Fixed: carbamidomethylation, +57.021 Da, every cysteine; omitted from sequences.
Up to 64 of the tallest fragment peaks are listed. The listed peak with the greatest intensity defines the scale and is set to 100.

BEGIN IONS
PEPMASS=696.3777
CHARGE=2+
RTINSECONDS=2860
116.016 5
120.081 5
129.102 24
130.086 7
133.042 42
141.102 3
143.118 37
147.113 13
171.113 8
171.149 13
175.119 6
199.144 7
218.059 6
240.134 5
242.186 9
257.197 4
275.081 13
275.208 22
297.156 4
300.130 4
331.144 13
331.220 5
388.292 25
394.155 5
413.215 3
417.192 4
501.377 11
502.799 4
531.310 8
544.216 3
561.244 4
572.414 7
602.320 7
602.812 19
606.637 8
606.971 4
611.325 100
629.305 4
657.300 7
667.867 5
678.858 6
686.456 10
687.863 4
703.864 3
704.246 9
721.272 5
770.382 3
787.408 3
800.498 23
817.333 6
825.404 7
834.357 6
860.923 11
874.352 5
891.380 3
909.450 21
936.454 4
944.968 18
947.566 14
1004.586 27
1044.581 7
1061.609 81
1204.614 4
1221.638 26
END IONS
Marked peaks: [(120.081, "Imm-F"), (129.102, "y1-H2O"), (130.086, "y1-NH3"), (133.042, "Imm-C(cam)"), (143.118, "a2"), (147.113, "y1"), (171.113, "b2"), (218.059, "internal-CG"), (242.186, "internal-LK"), (257.197, "y2-H2O"), (275.081, "internal-CGG"), (275.208, "y2"), (300.130, "internal-NNA"), (331.144, "b3"), (388.292, "y3"), (413.215, "internal-NNAI"), (501.377, "y4"), (502.799, "y9^2"), (531.310, "y10^2"), (572.414, "y5"), (602.812, "y11-NH3^2"), (611.325, "y11^2"), (667.867, "y12^2"), (686.456, "y6"), (687.863, "precursor-NH3^2"), (800.498, "y7"), (874.352, "b9-NH3"), (891.380, "b9"), (947.566, "y8"), (1004.586, "y9"), (1044.581, "y10-NH3"), (1061.609, "y10"), (1204.614, "y11-NH3"), (1221.638, "y11")]
Call: GLCGGFNNAILKK
Confidence in the match: secure
Other candidates: none close
Mods: only the fixed ones
Precursor mass error: +1.3 ppm
Share of listed intensity explained: 75%
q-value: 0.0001
Observed mass: 1390.741 Da
Residues whose order the peaks leave open: none

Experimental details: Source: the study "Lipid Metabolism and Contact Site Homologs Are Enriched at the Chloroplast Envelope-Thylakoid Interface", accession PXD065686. The biological source of the sample is Lathyrus oleraceus. Sample conditions: material: chloroplast membrane fraction; extract: sucrose gradient membrane fraction, in-gel tryptic digest. Protease: trypsin. Run on Orbitrap Eclipse.